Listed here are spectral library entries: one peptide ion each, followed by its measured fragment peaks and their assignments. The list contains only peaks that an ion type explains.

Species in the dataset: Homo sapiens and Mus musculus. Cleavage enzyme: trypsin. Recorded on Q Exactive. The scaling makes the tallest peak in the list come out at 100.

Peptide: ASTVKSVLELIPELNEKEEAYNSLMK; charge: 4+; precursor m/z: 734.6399
211.143: I = 6 internal IP; 227.102: I = 18 internal PE; 278.152: I = 11 y2+;
340.185: I = 7 internal IPE; 454.226: I = 4 internal PELN; 458.262: I = 5 b9++;
478.265: I = 5 y4+; 583.268: I = 7 internal PELNE; 592.313: I = 6 y5+;
598.956: I = 20 y15+++; 673.384: I = 5 b7+; 711.362: I = 4 internal PELNEK;
728.334: I = 4 y12++; 755.374: I = 6 y6+; 784.881: I = 14 y13++;
786.473: I = 8 b8+; 826.411: I = 8 y7+; 840.403: I = 4 y14-H2O++;
849.407: I = 6 y14++; 849.907: I = 7 y14++ 13C; 888.929: I = 4 y15-H2O++;
889.420: I = 11 y15-NH3++; 897.501: I = 5 b9-H2O+; 897.930: I = 100 y15++;
915.511: I = 42 b9+; 954.464: I = 4 y16++; 955.457: I = 11 y8+;
1010.593: I = 6 b10-H2O+; 1028.596: I = 37 b10+; 1084.496: I = 11 y9+;
1141.685: I = 4 b11+; 1212.589: I = 8 y10+; 1455.672: I = 5 y12+
Probability: 99%